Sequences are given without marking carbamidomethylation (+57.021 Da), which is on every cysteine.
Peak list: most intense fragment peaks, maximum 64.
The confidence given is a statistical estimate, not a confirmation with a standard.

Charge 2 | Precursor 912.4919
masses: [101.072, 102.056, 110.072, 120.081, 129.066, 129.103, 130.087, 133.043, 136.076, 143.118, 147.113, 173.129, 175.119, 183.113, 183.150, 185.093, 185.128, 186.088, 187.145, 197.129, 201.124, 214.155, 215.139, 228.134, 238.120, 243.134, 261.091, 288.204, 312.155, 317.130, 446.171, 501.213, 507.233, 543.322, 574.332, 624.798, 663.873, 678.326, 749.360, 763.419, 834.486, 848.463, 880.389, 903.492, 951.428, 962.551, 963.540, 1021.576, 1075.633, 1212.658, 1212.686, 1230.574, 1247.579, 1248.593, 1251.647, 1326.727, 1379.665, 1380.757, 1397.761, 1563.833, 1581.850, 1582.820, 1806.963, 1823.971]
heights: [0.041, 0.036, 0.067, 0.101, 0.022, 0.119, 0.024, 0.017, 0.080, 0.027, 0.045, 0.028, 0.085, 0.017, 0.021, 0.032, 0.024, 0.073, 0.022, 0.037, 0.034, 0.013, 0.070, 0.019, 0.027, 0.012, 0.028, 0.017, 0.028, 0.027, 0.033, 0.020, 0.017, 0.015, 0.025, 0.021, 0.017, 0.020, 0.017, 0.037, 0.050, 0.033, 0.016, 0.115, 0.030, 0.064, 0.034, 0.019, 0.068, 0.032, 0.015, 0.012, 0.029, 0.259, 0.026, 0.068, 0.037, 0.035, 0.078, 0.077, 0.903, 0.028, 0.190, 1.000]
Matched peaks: y1 at 175.119, y2 at 288.204, y5 at 574.332, y7 at 834.486, y8 at 962.551, y9 at 1075.633, y10 at 1212.686, y12 at 1326.727, y12(2+) at 663.873, y13 at 1397.761, y15 at 1581.850, b2 at 243.134, b8 at 749.360, y15-H2O at 1563.833, a1 at 102.056, a2 at 215.139, parent-H2O(2+) at 903.492, parent at 1823.971, int. AG at 129.066, int. PS at 185.093, int. AL at 185.128, int. AGG at 186.088, int. PSAGGH at 507.233, Imm-Q at 101.072, Imm-H at 110.072, Imm-F at 120.081
Top hit: ELPSAGGHLQFLQSALR, very strong, 99%
Monoisotopic mass: 1822.9690 Da | Error: +0.1 ppm | Intensity explained: 67% | Cleavages seen: 10 of 16 | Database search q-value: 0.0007 | From protein: URB2 ribosome biosis homolog (URB2, A0A8V0Y6N4) | Taxon: Gallus gallus | Measured neutral mass: 1822.969 Da

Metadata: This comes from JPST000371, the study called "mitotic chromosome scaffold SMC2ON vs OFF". Sampled organism(s): Gallus gallus. The sample: material: mitotic chromosome scaffold; silac mix: SMC2 on versus SMC2 off. Enzyme: trypsin. The spectra were recorded on LTQ Orbitrap Velos.